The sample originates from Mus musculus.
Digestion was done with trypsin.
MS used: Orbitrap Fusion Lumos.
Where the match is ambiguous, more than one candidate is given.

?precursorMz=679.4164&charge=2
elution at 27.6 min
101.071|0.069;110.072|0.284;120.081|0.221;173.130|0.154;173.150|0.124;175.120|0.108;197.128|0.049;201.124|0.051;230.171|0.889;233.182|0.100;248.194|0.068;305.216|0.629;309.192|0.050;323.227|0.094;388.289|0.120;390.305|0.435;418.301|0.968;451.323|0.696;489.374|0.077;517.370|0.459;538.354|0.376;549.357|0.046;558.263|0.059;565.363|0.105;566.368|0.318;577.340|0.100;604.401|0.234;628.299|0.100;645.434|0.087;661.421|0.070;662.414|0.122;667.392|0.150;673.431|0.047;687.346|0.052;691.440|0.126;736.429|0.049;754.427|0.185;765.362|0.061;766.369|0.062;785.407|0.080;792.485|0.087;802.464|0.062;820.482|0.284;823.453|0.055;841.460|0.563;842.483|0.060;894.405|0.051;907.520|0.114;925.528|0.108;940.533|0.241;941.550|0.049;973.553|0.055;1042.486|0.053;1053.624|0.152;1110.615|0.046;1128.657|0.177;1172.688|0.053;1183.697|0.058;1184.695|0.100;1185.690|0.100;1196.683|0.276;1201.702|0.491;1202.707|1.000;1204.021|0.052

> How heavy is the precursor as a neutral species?
1356.818 Da, from (m/z − 1.00728) × 2.

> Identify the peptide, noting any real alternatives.
  [TMTpro]-LVSSESK[TMTpro] | 99%

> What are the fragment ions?
418.301 (b1), 451.323 (y1), 305.216 (tag ion), 841.460 (y5), 517.370 (b2), 390.305 (a1), 538.354 (y2), 820.482 (b5), 940.533 (y6), 604.401 (b3), 754.427 (y4), 667.392 (y3), 691.440 (b4), 907.520 (b6), 792.485 (a5), 489.374 (a2), 802.464 (b5-H2O), 823.453 (y5-H2O), 736.429 (y4-H2O), 673.431 (b4-H2O)

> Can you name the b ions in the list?
b1, b2, b3, b4, b5 and b6.